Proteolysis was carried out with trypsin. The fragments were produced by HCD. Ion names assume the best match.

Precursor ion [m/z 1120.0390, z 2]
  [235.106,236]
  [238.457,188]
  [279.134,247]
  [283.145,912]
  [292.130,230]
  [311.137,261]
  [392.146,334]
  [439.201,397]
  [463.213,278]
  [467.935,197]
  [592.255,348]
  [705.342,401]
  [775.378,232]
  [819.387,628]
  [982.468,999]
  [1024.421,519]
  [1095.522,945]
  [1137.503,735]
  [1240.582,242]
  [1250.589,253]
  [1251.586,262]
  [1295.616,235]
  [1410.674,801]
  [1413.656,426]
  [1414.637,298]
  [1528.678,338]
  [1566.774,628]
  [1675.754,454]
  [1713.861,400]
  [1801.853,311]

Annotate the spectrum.
ion	m/z
y4	463.213
y5	592.255
y6	705.342
y7	819.387
y9	1095.522
y12	1410.674
y14	1566.774
y15	1713.861
b2	311.137
b3	439.201
y14-NH3++	775.378
b11-NH3	1240.582
a2	283.145
int SF	235.106
int YQ	292.130

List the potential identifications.
1) FYQSFGVDSIIYNIENDSK (99%)
Probable co-eluting peptide: EDFATFDYILC[Carbamidomethyl]MDESNLR [z=2] - b3 392.146, y8 1024.421, y9 1137.503, y10 1250.589, y11 1413.656, y12 1528.678, y13 1675.754